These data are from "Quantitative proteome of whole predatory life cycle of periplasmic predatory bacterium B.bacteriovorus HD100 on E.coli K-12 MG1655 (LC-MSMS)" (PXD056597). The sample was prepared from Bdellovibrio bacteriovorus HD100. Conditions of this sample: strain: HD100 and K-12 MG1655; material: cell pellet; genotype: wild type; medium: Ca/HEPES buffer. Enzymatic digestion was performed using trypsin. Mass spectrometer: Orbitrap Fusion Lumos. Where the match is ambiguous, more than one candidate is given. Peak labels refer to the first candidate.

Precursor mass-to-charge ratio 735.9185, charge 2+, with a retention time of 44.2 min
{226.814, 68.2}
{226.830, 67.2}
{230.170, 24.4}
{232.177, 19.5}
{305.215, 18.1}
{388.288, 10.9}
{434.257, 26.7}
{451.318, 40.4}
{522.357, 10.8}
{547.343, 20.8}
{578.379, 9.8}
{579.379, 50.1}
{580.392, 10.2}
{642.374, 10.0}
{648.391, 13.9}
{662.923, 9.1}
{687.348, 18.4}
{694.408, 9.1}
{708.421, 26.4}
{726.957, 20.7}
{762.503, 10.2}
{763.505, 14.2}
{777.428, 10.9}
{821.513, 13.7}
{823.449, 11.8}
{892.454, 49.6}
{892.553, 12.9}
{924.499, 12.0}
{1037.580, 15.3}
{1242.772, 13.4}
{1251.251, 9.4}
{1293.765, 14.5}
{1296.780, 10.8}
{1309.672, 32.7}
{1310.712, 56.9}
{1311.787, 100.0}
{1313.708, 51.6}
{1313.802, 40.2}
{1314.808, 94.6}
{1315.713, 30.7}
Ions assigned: y2 579.379 | b5 892.454 | y1 451.318 | b1 434.257 | b2 547.343 | tag ion 305.215 | y6 1037.580 | b3 648.391 | y5 924.499 | y4 823.449 | b4 777.428 | y3 694.408
Matches:
1. [TMTpro]-ELTEDQK[TMTpro] (0.99)
Mods: a TMTpro tag on the N-terminus and a TMTpro tag on K7 | Elemental formula: C51[13C]14H109N11[15N]4O22 | Calculated monoisotopic mass: 1469.8223 Da | Share of listed intensity explained: 26% | Bond coverage: 6 of 6 | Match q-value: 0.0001 | Source protein: Uncharacterized protein (Bd0346, Q6MQV8) | Order not fixed by the main ion series: none